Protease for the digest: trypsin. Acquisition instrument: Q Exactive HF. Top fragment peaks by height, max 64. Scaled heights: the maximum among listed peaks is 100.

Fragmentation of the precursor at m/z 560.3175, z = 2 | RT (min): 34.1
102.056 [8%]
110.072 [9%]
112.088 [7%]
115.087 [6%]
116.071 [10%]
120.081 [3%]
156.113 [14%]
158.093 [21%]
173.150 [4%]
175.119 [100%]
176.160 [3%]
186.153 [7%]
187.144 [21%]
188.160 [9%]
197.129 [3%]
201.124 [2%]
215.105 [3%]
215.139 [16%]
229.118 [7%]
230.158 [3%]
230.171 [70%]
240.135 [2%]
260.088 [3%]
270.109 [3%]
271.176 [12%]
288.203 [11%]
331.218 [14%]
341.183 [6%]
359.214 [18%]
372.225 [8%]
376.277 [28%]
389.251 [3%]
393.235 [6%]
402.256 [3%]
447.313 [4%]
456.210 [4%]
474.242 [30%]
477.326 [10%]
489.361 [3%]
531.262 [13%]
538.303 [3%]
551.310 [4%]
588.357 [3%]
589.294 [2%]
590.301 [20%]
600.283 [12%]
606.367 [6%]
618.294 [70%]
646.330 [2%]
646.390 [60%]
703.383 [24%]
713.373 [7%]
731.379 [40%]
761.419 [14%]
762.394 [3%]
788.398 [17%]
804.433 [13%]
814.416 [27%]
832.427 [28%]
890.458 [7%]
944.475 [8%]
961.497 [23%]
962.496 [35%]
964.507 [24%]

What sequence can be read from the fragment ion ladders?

The precursor at m/z 560.3175 with charge 2+ has a neutral mass of 1118.620 Da.

y-ion series, C-terminus onward, starting at 19.018 (water plus a proton):
y1 175.119: +156.101 = R
y2 288.203: +113.084 = L/I
y3 389.251: +101.048 = T
y 646.390: +257.139 = possibly R + T (order not shown)
y 761.419: +115.029 = D
Remaining mass between the last y ion and MH+: 358.21 = E with the terminal +229.16

With a proton (1.007) as the starting point, the b ladder from the N-terminus reads:
b1 359.214: +358.207 = E with the terminal +229.16
b2 474.242: +115.028 = D
b3 531.262: +57.020 = G
b4 618.294: +87.032 = S
b5 731.379: +113.085 = L/I
b6 832.427: +101.048 = T
Beyond the last b ion, up to the whole peptide (MH+, less water): 269.19 = possibly L/I + R (order not shown)

It matches (tmt)-EDGSLTIR, which is 1118.613 Da by calculation. These steps cannot tell L from I.

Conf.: near certain
Identified fragments: 175.119 [y1]; 288.203 [y2]; 389.251 [y3]; 646.390 [y6]; 761.419 [y7]; 359.214 [b1]; 474.242 [b2]; 531.262 [b3]; 618.294 [b4]; 731.379 [b5]; 832.427 [b6]; 158.093 [y1-NH3]; 271.176 [y2-NH3]; 372.225 [y3-NH3]; 600.283 [b4-H2O]; 713.373 [b5-H2O]; 814.416 [b6-H2O]; 331.218 [a1]; 590.301 [a4]; 703.383 [a5]; 804.433 [a6]; 551.310 [p-H2O^2+]; 187.144 [internal-LT-CO]; 197.129 [internal-LT-H2O]; 201.124 [internal-SL]; 215.139 [internal-LT]; 260.088 [internal-DGS]; 102.056 [imm. E]; 112.088 [imm. R-NH3]; 230.171 [cleaved tag]